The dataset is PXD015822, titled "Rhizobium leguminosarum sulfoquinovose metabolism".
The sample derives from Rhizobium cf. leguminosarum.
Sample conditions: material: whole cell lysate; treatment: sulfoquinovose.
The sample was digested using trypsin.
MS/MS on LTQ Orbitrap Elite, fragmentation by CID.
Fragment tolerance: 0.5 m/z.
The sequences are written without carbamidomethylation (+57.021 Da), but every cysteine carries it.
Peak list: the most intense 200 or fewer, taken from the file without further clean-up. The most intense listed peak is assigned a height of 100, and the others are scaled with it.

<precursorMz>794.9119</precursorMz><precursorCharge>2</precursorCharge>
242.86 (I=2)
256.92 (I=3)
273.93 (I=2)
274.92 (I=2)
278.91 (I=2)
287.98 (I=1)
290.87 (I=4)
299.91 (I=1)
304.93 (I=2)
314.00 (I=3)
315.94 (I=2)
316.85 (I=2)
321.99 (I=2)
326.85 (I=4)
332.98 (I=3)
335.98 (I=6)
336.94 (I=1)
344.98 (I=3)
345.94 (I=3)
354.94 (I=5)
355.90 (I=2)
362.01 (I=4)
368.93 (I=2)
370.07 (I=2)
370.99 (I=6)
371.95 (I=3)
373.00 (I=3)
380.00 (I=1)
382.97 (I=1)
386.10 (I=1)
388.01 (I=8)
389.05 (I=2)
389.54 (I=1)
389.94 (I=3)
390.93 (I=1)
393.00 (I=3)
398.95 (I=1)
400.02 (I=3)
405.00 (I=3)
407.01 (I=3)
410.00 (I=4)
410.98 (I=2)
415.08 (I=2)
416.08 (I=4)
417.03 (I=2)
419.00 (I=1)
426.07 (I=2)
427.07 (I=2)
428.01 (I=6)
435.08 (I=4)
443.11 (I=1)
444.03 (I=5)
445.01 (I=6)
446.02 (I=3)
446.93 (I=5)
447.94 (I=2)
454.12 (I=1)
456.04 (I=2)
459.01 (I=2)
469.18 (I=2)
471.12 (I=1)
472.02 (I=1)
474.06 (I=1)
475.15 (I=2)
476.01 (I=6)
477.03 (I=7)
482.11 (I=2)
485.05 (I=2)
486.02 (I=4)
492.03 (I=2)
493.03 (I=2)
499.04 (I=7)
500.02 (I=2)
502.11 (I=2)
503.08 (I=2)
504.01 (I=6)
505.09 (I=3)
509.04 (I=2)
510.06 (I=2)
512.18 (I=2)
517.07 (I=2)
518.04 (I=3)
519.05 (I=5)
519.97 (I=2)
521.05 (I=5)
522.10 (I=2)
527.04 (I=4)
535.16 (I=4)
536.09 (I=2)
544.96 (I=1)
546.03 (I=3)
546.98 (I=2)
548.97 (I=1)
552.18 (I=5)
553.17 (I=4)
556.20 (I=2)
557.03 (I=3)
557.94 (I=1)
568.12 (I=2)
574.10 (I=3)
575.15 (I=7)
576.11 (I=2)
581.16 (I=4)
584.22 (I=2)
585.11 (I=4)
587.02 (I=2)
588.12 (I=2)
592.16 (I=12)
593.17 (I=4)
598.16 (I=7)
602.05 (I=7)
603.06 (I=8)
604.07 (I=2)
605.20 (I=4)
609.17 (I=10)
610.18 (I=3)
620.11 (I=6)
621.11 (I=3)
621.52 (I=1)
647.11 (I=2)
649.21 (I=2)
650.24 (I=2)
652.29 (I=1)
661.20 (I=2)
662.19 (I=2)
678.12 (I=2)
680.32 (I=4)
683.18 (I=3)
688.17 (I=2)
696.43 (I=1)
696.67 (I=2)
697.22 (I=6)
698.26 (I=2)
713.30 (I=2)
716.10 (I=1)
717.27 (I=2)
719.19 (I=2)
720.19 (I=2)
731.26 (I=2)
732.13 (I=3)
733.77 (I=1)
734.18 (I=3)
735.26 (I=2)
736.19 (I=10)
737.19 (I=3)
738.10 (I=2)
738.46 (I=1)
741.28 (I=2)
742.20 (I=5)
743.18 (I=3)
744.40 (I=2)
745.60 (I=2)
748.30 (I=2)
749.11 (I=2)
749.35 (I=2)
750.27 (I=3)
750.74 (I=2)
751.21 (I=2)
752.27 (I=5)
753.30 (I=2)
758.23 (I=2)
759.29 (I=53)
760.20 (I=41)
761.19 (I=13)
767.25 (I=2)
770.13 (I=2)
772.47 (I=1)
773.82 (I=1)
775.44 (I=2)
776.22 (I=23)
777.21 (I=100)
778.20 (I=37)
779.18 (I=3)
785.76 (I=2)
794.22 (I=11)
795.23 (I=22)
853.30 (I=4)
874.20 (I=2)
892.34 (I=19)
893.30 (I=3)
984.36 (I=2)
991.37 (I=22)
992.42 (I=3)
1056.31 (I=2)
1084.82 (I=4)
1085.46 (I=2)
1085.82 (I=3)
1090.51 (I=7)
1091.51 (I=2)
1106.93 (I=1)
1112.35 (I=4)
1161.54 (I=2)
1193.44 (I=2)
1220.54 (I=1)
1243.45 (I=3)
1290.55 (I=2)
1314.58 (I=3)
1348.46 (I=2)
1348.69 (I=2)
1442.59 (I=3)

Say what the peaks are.
477.03 [y4+], 605.20 [y5+ +Q], 736.19 [y6+ +M], 892.34 [y8+ +VG], 991.37 [y9+ +V], 1090.51 [y10+ +V], 428.01 [b4+], 499.04 [b5+ +A], 598.16 [b6+ +V], 697.22 [b7+ +V], 853.30 [b9+ +VG], 984.36 [b10+ +M], 1112.35 [b11+ +Q], 1243.45 [b12+ +M], 1314.58 [b13+ +A], 1442.59 [b14+ +Q], 588.12 [y5-NH3+], 776.22 [y7-NH3+], 410.00 [b4-H2O+], 482.11 [b5-NH3+], 680.32 [b7-NH3+], 500.02 [b5+ 13C], 698.26 [b7+ 13C], 737.19 [y6+ 13C], 893.30 [y8+ 13C], 992.42 [y9+ 13C], 1091.51 [y10+ 13C]

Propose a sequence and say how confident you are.
IGQEAVVVGMQMAQK
Assignment confidence: secure, 99%
Lower-ranked matches: none

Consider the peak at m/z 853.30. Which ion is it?
At m/z 853.30 the ion is b9+, which denotes the first 9 residues (IGQEAVVVG), charge 1+.

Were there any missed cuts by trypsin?
It has none.

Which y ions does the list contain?
y4, y5, y6, y8, y9 and y10.

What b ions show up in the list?
b4, b5, b6, b7, b9, b10, b11, b12, b13 and b14.